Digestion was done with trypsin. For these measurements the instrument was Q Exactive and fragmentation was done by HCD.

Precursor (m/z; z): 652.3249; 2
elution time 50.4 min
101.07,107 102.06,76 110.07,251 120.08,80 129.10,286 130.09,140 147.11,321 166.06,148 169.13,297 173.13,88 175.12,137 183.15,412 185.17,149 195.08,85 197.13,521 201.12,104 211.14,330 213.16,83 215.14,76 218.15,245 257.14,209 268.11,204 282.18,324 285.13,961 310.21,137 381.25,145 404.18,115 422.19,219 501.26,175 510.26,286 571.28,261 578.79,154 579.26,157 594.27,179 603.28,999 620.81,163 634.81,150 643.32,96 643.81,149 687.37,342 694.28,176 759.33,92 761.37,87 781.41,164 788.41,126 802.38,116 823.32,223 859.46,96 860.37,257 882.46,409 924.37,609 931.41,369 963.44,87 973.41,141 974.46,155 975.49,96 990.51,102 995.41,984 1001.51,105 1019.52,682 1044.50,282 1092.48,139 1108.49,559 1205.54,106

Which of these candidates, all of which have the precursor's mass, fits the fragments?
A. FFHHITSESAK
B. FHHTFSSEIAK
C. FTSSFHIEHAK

Option B. The b and y ions that match come to 4 for A, 10 for B and 4 for C.

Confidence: almost certain
What each peak is: 285.13 b2 | 1019.52 y9 | 882.46 y8 | 147.11 y1 | 129.10 y1-H2O | 510.26 y9++ | 110.07 Imm-H | 218.15 y2 | 422.19 b3 | 257.14 a2 | 501.26 y9-H2O++ | 781.41 y7 | 578.79 y10++ | 643.81 precursor-NH3++ | 973.41 b8 | 130.09 y1-NH3 | 404.18 b3-H2O | 1001.51 y9-H2O | 201.12 y2-NH3 | 643.32 precursor-H2O++ | 120.08 Imm-F | 102.06 Imm-E
Probable second peptide in the scan: VPLATEDEM(ox)QR, 2+, precursor 652.81. Ions: 175.12 y1 | 197.13 b2 | 310.21 b3 | 381.25 b4 | 694.28 y5 | 823.32 y6 | 924.37 y7 | 995.41 y8 | 1108.49 y9